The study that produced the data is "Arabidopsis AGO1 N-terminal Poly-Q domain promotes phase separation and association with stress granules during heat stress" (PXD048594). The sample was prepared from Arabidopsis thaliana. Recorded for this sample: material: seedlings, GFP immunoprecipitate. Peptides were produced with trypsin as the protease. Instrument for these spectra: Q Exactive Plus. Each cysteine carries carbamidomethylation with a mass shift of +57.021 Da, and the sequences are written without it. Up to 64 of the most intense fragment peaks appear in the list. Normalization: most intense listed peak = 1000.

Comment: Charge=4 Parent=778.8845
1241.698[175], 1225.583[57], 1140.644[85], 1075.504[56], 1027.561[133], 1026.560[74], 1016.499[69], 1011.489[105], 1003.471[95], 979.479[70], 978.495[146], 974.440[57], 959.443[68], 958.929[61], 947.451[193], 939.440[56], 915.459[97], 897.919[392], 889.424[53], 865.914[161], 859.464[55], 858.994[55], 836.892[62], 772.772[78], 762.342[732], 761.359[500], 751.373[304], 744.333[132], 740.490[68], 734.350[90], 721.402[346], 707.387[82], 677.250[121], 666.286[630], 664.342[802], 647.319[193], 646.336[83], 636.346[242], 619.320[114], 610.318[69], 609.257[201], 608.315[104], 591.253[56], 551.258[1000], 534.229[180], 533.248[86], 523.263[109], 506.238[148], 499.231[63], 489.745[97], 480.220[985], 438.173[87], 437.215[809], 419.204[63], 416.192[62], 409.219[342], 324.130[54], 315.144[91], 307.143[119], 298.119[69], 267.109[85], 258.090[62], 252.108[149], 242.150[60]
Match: IQHTQLPCLQVGNSNRPNYLPM(ox)EVCK (90%)
Modifications: oxidation on M22; Calculated mass: 3111.5052 Da; Error: +1.2 ppm; Explained intensity: 15%; Cleavages seen: 8 of 25; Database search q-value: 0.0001; Neutral mass: 3111.509 Da
Assigned peaks: 242.150 is b2 | 307.143 is y2 | 489.745 is b8++ | 608.315 is b5 | 610.318 is b10++ | 721.402 is b6 | 865.914 is y15-CH4SO++ | 897.919 is y15++ | 915.459 is b16-NH3++ | 947.451 is y16++ | 979.479 is y17-CH4SO++ | 1011.489 is y17++